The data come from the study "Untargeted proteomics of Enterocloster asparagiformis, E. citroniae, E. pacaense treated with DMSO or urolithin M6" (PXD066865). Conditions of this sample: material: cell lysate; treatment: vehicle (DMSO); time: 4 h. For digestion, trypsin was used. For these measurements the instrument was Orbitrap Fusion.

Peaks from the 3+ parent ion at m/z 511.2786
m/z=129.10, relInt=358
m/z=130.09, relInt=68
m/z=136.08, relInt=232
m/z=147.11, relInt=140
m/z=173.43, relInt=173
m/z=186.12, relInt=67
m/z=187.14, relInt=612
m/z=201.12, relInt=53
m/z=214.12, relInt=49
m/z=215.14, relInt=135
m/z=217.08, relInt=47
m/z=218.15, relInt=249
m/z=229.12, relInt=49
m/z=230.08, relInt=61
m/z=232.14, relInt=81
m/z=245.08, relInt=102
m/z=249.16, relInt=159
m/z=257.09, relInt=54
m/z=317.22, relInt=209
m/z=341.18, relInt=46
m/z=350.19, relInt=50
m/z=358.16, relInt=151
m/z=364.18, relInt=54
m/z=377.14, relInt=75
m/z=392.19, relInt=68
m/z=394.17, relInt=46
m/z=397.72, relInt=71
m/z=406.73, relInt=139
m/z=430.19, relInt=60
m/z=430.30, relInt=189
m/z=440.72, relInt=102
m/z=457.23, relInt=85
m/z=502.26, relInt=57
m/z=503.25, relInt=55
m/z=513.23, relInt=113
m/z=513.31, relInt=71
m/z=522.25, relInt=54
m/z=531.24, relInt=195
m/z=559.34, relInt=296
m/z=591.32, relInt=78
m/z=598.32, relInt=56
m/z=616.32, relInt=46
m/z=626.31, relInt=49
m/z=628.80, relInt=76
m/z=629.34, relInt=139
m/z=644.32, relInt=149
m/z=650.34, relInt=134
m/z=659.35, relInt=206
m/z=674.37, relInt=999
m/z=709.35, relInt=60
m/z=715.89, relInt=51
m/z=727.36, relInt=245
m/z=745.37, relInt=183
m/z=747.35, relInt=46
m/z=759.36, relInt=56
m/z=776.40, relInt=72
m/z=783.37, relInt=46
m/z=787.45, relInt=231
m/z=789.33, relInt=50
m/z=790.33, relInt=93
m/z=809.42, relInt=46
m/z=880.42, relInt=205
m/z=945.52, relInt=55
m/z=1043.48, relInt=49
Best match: TLKEN[Deamidated]GTLDEIVAK, 0.95
Chemical formula: C66H114N16O25 | Monoisotopic mass: 1530.8141 Da | Mass error: -0.1 ppm | Explained intensity: 62% | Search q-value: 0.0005 | Taxon: Enterocloster citroniae | Order not fixed by the main ion series: K3-N5
Peaks accounted for: y1 (147.11); y2 (218.15); y3 (317.22); y4 (430.30); y5 (559.34); y6 (674.37); y7 (787.45); y9 (945.52); y12²⁺ (659.35); y13²⁺ (715.89); b2 (215.14); b6 (644.32); b7 (745.37); y1-H2O (129.10); y1-NH3 (130.09); y2-NH3 (201.12); y12-H2O²⁺ (650.34); b6-H2O (626.31); b7-H2O (727.36); b7-H2O²⁺ (364.18); a2 (187.14); internal-EN[Deamidated]-CO (217.08); internal-LD (229.12); internal-EN[Deamidated] (245.08); internal-LDE (358.16); internal-KEN[Deamidated]G (430.19); internal-DEIV (457.23)